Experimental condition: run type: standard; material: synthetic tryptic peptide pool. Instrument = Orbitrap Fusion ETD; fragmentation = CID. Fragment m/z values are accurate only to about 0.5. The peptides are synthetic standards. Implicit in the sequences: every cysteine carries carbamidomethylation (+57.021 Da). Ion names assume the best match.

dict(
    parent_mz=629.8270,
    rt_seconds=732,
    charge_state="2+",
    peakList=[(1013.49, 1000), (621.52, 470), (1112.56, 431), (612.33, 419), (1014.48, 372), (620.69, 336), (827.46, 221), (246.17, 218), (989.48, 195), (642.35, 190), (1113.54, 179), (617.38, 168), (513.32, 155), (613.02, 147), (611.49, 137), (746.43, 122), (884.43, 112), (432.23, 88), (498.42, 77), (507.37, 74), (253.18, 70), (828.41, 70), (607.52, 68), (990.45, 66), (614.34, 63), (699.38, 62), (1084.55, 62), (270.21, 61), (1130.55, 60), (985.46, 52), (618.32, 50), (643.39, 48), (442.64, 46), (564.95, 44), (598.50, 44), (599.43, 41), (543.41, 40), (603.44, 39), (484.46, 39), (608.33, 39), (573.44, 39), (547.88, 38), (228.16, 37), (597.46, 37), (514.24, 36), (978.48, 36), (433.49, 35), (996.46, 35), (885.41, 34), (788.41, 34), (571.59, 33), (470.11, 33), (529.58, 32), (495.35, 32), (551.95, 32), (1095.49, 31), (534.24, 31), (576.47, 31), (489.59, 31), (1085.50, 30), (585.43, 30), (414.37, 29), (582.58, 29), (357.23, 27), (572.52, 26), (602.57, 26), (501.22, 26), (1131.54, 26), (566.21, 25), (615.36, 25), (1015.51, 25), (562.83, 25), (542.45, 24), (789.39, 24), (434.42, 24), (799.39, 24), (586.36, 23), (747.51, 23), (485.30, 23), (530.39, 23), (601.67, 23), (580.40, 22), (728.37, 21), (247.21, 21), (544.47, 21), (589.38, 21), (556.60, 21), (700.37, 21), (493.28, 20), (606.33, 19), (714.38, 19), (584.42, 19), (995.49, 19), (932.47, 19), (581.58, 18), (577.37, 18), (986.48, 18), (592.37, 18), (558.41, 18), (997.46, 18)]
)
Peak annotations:
246.17	y2 +VK
432.23	y4 +GE
617.38	y6 +GQ
746.43	y7 +E
989.48	y10 +GGE
270.21	b2 +LR
513.32	b5 +GGE
642.35	b6 +E
699.38	b7 +G
827.46	b8 +Q
884.43	b9 +G
1013.49	b10 +E
1112.56	b11 +V
228.16	y2-H2O
357.23	y3-H2O
728.37	y7-H2O
253.18	b2-NH3
995.49	b10-H2O
996.46	b10-NH3
1095.49	b11-NH3
620.69	p-H2O++
514.24	b5 iso1
618.32	y6 iso1
643.39	b6 iso1
700.37	b7 iso1
747.51	y7 iso1
828.41	b8 iso1
885.41	b9 iso1
990.45	y10 iso1
997.46	b10-NH3 iso1
1014.48	b10 iso1
1113.54	b11 iso1
Assignment: LRGGEEGQGEVK (confidence 99%)
Modified residues: none | Chemical formula: C51H87N17O20 | Theoretical neutral mass: 1257.6313 Da | Precursor mass error: +6.4 ppm | Share of listed intensity explained: 58% | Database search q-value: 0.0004 | Precursor neutral mass: 1257.639 Da